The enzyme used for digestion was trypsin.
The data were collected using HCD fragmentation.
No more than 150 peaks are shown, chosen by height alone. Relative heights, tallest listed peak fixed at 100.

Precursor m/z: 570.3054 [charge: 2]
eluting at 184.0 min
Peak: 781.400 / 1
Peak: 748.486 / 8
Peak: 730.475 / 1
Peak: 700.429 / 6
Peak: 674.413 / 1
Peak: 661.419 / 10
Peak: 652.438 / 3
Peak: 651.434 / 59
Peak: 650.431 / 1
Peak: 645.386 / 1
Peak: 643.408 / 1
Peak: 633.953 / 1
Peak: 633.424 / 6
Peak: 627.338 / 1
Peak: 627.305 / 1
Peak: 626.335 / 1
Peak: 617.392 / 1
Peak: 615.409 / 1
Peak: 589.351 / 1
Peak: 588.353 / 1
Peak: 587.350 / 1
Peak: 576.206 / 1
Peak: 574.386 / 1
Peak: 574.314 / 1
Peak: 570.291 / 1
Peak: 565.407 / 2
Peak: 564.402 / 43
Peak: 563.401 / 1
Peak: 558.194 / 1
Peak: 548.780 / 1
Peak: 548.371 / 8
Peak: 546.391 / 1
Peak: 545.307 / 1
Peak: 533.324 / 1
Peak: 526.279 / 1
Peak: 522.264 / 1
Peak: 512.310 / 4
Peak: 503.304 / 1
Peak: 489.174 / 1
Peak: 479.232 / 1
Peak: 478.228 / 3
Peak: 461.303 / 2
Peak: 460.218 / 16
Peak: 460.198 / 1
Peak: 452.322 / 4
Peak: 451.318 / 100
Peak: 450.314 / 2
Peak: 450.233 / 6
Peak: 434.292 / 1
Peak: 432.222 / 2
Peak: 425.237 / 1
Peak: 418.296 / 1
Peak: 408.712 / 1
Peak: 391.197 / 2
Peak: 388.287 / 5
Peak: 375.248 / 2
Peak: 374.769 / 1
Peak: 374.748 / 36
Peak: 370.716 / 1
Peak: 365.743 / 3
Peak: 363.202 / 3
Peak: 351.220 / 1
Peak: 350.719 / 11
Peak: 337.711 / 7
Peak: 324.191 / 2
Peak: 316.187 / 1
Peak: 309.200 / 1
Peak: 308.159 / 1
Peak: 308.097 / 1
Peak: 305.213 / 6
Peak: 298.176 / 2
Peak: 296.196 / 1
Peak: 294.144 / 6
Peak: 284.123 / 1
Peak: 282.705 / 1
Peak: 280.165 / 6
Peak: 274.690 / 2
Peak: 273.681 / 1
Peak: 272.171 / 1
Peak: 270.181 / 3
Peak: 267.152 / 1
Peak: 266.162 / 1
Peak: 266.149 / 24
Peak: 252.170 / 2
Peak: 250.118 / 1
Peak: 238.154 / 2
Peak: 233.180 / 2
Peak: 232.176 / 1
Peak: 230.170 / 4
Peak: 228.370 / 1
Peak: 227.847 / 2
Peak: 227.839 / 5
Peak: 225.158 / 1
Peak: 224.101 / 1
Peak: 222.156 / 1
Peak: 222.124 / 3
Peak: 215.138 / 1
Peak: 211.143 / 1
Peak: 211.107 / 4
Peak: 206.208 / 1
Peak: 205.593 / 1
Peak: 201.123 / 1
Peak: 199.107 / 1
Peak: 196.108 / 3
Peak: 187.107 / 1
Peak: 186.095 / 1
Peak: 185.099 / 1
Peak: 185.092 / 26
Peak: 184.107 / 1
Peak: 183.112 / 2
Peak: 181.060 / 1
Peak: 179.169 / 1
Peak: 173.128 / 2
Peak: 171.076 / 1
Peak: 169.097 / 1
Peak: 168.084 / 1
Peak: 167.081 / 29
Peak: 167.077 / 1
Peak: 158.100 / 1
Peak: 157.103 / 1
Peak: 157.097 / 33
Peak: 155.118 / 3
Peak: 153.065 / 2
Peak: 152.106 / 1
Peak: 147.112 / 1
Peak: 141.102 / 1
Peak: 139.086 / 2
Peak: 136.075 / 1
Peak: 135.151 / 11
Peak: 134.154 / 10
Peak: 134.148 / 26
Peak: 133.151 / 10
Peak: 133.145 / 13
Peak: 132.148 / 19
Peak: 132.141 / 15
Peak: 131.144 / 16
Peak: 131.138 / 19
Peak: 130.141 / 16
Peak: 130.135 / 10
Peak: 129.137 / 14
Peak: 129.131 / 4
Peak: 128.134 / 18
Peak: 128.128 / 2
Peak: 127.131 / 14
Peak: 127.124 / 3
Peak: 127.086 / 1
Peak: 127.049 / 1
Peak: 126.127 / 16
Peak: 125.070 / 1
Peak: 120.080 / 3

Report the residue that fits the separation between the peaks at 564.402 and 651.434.
The step is 87.032; serine (S) has residue mass 87.032 and matches it.

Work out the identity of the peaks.
reporter ion (126.127); reporter ion (127.124); reporter ion (127.131); reporter ion (128.128); reporter ion (128.134); reporter ion (129.131); reporter ion (129.137); reporter ion (130.135); reporter ion (130.141); reporter ion (131.138); reporter ion (131.144); reporter ion (132.141); reporter ion (132.148); reporter ion (133.145); reporter ion (133.151); reporter ion (134.148); reporter ion (134.154); reporter ion (135.151); int(PS-CO) (157.097); int(PS-CO) iso1 (158.100); int(PS-H2O) (167.081); int(PS-H2O) iso1 (168.084); int(SL-CO) (173.128); a2 (183.112); int(PS) (185.092); int(PS) iso1 (186.095); int(SL) (201.123); b2 (211.107); int(PSL-H2O) (280.165); b3-H3PO4 (294.144); int(PSL) (298.176); whole tag (305.213); y4-H2O 2+ (365.743); y4 2+ (374.748); y4 2+ iso1 (375.248); b4-H3PO4 (391.197); y1-NH3 (434.292); y1 (451.318); y1 iso1 (452.322); b5-H3PO4 (478.228); b5-H3PO4 iso1 (479.232); b4 (489.174); y2-H2O (546.391); b5-H2O (558.194); y2 (564.402); y2 iso1 (565.407); b5 (576.206); y3-H2O (633.424); y3 (651.434); y3 iso1 (652.438); y4-H2O (730.475); y4 (748.486)

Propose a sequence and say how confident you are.
[+42.0106]-PAT[+79.9663]PSLK[+304.2071]
Confidence: 99%

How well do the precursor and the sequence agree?
Error +0.2 ppm vs. calculated m/z 570.3053.